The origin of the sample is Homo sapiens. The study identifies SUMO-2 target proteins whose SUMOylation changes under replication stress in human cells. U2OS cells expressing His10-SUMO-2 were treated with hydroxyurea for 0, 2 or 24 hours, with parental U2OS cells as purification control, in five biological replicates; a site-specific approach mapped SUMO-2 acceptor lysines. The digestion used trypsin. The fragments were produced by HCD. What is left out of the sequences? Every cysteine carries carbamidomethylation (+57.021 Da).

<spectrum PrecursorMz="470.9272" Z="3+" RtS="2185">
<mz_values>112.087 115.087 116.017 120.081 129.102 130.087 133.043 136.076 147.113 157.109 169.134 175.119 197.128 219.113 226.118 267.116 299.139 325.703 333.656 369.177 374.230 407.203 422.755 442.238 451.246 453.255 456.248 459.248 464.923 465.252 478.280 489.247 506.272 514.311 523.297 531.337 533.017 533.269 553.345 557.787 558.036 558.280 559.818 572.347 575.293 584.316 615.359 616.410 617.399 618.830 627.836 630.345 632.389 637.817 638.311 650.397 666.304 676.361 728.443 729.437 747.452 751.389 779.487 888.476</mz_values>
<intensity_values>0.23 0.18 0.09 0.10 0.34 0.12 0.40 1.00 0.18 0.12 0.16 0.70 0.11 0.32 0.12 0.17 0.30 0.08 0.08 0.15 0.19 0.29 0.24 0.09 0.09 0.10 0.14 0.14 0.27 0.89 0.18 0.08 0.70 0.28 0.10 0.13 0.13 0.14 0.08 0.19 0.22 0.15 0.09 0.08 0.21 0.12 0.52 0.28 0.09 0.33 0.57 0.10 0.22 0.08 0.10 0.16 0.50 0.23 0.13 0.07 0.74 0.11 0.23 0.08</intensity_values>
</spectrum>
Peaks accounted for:
  175.119 y1 +R
  531.337 y4 +SLR
  632.389 y5 +T
  453.255 y7^2+ +CL
  584.316 y9^2+ +YV
  627.836 y10^2+ +S
  407.203 b3 +RSY
  506.272 b4 +V
  666.304 b5 +C
  333.656 b5^2+
  618.830 b10^2+
  157.109 y1-H2O
  514.311 y4-NH3
  615.359 y5-NH3
  728.443 y6-NH3
  888.476 y7-NH3
  489.247 b4-NH3
  478.280 a4
  638.311 a5
  464.923 prec-H2O^3+
  465.252 prec-NH3^3+
  112.087 imm(R-NH3)
  133.043 imm(C(cam))
  136.076 imm(Y)
Sequence: RSYVCLTSLRR (prob. 0.99)
Modified residues: only the fixed ones
Precursor mass error: +2.6 ppm
Matched intensity: 54%
Bonds covered: 8 of 10
Precursor neutral mass: 1409.760 Da